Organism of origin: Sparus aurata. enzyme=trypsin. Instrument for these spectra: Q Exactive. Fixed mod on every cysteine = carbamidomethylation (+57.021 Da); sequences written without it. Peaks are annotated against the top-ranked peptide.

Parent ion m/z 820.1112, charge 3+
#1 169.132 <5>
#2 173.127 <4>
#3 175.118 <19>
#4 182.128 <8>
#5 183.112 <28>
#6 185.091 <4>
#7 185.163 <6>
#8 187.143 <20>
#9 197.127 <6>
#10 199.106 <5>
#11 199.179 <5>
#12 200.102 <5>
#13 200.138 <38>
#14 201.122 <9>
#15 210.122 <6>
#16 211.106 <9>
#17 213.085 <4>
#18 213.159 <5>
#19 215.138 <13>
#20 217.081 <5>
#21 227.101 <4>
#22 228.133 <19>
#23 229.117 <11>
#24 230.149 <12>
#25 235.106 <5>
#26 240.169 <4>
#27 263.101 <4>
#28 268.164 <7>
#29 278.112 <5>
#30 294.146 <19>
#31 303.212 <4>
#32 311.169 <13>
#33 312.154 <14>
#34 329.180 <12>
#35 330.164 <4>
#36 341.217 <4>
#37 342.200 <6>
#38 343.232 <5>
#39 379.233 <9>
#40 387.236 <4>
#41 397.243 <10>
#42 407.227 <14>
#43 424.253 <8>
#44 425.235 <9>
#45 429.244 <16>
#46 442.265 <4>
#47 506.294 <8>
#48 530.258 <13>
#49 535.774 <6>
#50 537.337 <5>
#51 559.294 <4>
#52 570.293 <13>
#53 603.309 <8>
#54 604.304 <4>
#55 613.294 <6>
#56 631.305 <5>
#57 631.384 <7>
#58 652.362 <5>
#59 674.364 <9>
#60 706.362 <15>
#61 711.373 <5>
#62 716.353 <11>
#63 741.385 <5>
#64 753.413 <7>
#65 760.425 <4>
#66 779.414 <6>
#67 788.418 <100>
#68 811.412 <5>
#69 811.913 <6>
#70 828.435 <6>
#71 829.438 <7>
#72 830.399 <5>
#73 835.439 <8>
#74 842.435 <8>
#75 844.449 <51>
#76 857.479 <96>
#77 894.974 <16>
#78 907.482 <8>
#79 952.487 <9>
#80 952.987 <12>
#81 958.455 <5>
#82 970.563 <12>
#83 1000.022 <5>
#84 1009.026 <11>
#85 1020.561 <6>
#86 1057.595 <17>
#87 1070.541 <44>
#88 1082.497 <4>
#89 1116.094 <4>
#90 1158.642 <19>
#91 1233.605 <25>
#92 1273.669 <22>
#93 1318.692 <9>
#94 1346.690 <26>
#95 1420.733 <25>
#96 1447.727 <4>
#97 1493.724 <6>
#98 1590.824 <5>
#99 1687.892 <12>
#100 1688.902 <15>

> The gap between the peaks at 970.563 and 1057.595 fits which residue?
The two peaks differ by 87.032; this matches serine (S), residue mass 87.032.

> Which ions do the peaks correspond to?
175.12 [y(1) +R]; 303.21 [y(2) +K]; 631.38 [y(5) +QTV]; 760.43 [y(6) +E]; 857.48 [y(7) +P]; 429.24 [y(7)++]; 970.56 [y(8) +L]; 1057.60 [y(9) +S]; 1158.64 [y(10) +T]; 1273.67 [y(11) +D]; 1420.73 [y(12) +F]; 1687.89 [y(15) +PGL]; 844.45 [y(15)++]; 894.97 [y(16)++ +T]; 952.49 [y(17)++ +D]; 1009.03 [y(18)++ +I]; 1116.09 [y(20)++ +TI]; 228.13 [b(2) +QV]; 329.18 [b(3) +T]; 442.27 [b(4) +I]; 835.44 [y(15)-H2O++]; 1000.02 [y(18)-H2O++]; 210.12 [b(2)-H2O]; 211.11 [b(2)-NH3]; 311.17 [b(3)-H2O]; 312.15 [b(3)-NH3]; 424.25 [b(4)-H2O]; 425.24 [b(4)-NH3]; 537.34 [b(5)-H2O]; 652.36 [b(6)-H2O]; 753.41 [b(7)-H2O]; 907.48 [b(9)-H2O]; 1020.56 [b(10)-H2O]; 200.14 [a(2)]; 173.13 [int VT-CO]; 183.11 [int VT-H2O]; 187.14 [int TI-CO]; 197.13 [int TI-H2O]; 199.11 [int TP]; 201.12 [int VT]; 215.14 [int TI]; 217.08 [int DT]; 227.10 [int PE]; 229.12 [int ID]; 235.11 [int FD-CO]; 263.10 [int FD]; 268.16 [int PGL]; 330.16 [int IDT]; 342.20 [int IID]; 530.26 [int PGLFD]; 631.31 [int PGLFDT]; 952.99 [y(17)++ M+1]; 1688.90 [y(15) M+1]

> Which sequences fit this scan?
- QVTIIDTPGLFDTSLPEQTVKR 0.99

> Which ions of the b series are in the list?
b2, b3 and b4.

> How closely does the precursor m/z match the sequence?
A theoretical m/z of 820.1111 puts the error at +0.1 ppm.

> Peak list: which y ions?
y1, y2, y5, y6, y7, y8, y9, y10, y11, y12, y15, y16, y17, y18 and y20.